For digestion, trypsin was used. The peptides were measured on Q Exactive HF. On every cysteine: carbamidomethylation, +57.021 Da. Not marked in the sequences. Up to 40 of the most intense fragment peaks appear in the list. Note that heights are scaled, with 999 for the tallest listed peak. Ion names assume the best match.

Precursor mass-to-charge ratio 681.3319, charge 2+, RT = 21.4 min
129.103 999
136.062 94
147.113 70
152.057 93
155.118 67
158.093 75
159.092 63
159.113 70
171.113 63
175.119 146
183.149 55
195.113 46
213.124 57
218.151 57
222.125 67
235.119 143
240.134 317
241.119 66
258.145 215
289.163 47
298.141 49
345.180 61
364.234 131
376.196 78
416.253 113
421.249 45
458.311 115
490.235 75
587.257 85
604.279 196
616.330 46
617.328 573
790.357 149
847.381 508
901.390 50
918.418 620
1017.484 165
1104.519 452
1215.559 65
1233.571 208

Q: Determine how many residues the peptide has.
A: A total of 13 residues.

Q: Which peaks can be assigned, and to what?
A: 175.119 is y1 +R | 289.163 is y3 +GG | 376.196 is y4 +S | 490.235 is y5 +N | 604.279 is y6 +N | 790.357 is y7 +W | 847.381 is y8 +G | 918.418 is y9 +A | 1017.484 is y10 +V | 1104.519 is y11 +S | 1233.571 is y12 +E | 258.145 is b2 +KE | 345.180 is b3 +S | 158.093 is y1-NH3 | 587.257 is y6-NH3 | 901.390 is y9-NH3 | 1215.559 is y12-H2O | 240.134 is b2-H2O | 241.119 is b2-NH3 | 171.113 is internal-VA | 159.092 is imm W

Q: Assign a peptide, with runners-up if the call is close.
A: KESVAGWNNSGGR
How sure: 0.99
Other candidates: none in contention

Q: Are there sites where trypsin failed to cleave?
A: 1 (after K1).

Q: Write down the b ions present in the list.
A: b2 and b3.

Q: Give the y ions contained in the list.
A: y1, y3, y4, y5, y6, y7, y8, y9, y10, y11 and y12.

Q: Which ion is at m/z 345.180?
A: m/z 345.180 is labelled b3, which refers to the first 3 residues (KES), charge 1+.